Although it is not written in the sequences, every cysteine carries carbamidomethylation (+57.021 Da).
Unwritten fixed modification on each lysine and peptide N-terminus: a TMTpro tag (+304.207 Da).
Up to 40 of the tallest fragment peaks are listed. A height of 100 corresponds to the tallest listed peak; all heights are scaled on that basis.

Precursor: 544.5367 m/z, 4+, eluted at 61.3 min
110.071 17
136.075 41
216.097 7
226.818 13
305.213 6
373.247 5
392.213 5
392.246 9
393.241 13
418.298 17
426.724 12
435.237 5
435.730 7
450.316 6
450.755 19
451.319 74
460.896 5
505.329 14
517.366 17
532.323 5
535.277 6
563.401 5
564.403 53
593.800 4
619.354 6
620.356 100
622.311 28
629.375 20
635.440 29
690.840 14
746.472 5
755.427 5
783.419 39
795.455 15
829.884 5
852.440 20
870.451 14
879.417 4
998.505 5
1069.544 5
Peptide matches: {"LVYDHGGNDDRPPLFR": "99%"}
Modifications: only the fixed ones
Molecular formula: C91[13C]7H148N26[15N]2O28
Mass error: -0.8 ppm
Share of listed intensity explained: 35%
Cleavages seen: 9 of 15
Protein: Activator of Hsp90 ATPase homologue 1/2-like C-terminal domain-containing protein (Bd3667, Q6MH87)
Taxon: Bdellovibrio bacteriovorus
Neutral mass: 2174.118 Da
Fragment ions:
- 532.323: y4
- 629.375: y5 +P
- 393.241: y6^2 +R
- 450.755: y7^2 +D
- 593.800: y10^2 +GND
- 622.311: y11^2 +G
- 690.840: y12^2 +H
- 460.896: y12^3
- 829.884: y14^2 +YD
- 879.417: y15^2 +V
- 418.298: b1 +L
- 517.366: b2 +V
- 795.455: b4 +YD
- 998.505: y8-NH3
- 110.071: imm(H)
- 136.075: imm(Y)
- 305.213: cleaved tag

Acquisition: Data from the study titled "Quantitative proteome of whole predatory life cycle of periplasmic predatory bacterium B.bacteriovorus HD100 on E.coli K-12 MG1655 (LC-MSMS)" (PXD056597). The biological material was derived from Bdellovibrio bacteriovorus HD100. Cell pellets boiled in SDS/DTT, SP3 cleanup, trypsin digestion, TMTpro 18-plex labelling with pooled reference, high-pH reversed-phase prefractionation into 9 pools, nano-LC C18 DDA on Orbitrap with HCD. The digestion used trypsin. Instrument | Orbitrap Fusion Lumos.